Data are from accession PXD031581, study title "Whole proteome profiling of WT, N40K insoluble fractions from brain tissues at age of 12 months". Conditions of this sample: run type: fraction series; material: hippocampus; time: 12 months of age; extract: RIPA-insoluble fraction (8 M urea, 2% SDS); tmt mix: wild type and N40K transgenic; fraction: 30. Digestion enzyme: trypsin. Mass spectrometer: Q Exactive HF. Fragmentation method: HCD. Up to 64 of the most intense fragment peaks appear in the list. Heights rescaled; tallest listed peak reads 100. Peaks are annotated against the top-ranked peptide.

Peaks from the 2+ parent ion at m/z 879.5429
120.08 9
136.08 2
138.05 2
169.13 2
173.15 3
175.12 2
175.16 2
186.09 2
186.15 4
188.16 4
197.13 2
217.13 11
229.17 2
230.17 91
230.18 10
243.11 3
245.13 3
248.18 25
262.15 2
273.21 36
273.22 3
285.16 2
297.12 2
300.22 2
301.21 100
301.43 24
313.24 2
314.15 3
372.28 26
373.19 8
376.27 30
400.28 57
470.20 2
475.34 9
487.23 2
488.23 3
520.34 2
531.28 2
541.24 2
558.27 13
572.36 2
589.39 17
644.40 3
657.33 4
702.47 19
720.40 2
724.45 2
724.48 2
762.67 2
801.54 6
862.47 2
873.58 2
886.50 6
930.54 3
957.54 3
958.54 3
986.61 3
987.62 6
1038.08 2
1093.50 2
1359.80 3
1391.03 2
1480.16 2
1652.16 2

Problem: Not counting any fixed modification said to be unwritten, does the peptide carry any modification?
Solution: Yes, specifically a TMT 6/10/11-plex tag on the N-terminus and a TMT 6/10/11-plex tag on K12.

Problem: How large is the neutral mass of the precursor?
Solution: 1757.071 Da, found by subtracting 1.00728 from the m/z and multiplying the difference by 2.

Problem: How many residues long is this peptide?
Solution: Length: 12 residues.

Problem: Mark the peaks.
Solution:
376.27: y1 +K(tmt)
475.34: y2 +V
589.39: y3 +N
702.47: y4 +L
801.54: y5 +V
986.61: y7 +NA
301.21: b1 +(tmt)-A
400.28: b2 +V
644.40: b4 +PF
886.50: b6 +QN
957.54: b7 +A
572.36: y3-NH3
273.21: a1
372.28: a2
169.13: int. VP-CO
186.09: int. NA
197.13: int. VP
217.13: int. PF-CO
243.11: int. QN
245.13: int. PF
285.16: int. NAV
314.15: int. QNA
373.19: int. PFQ
487.23: int. PFQN
558.27: int. PFQNA
657.33: int. PFQNAV
120.08: imm(F)
230.17: intact tag
958.54: b7 13C

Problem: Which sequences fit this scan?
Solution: (tmt)-AVPFQNAVLNVK(tmt)
Assignment confidence: 99%